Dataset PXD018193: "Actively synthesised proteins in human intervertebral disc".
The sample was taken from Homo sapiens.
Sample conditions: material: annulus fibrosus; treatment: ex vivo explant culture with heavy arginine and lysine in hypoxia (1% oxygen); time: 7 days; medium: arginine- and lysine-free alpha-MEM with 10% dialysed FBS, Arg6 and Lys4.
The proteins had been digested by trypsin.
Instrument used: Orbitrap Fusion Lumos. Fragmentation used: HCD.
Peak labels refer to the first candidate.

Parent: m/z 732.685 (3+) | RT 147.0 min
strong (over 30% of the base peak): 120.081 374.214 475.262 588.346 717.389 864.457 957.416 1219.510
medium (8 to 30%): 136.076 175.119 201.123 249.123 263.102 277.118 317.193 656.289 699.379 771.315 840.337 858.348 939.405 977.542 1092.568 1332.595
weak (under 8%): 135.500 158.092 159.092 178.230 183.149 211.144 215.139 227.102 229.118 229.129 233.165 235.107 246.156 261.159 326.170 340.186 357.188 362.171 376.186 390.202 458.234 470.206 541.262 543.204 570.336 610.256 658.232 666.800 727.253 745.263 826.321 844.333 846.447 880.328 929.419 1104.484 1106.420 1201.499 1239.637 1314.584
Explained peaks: 120.08 is imm F, 158.09 is y1-NH3, 175.12 is y1, 183.15 is a2, 201.12 is int DI-CO, 211.14 is b2, 215.14 is int LT, 227.10 is int PE, 229.12 is int DI, 229.13 is y2-NH3, 233.17 is int IF-CO, 235.11 is int FD-CO, 246.16 is y2, 249.12 is int FE-CO, 261.16 is int IF, 263.10 is int FD, 277.12 is int FE, 317.19 is y3, 340.19 is b3, 357.19 is y4-NH3, 362.17 is int VFD, 374.21 is y4, 376.19 is int FDI, 390.20 is int IFE, 458.23 is y5-NH3, 475.26 is y5, 541.26 is b6, 543.20 is int PESGGD, 570.34 is y6-H2O, 588.35 is y6, 656.29 is b7, 699.38 is y7-H2O, 717.39 is y7, 771.32 is b8, 840.34 is b9-H2O, 846.45 is y8-H2O, 858.35 is b9, 864.46 is y8, 929.42 is a10, 939.41 is b10-H2O, 957.42 is b10, 977.54 is y9, 1092.57 is y10, 1104.48 is b11, 1201.50 is b12-H2O, 1219.51 is b12, 1239.64 is y11, 1314.58 is b13-H2O, 1332.60 is b13
Hits:
1. IPESGGDN[Deamidated]SVFDIFELTGAAR | confident, 98%
PTMs: deamidation on N8
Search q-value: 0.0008
Protein: Thrombospondin-1 (THBS1, P07996)
Protein positions: 21-41
Precursor neutral mass: 2195.033 Da
Residues whose order the peaks leave open: I1-P2, S4-G6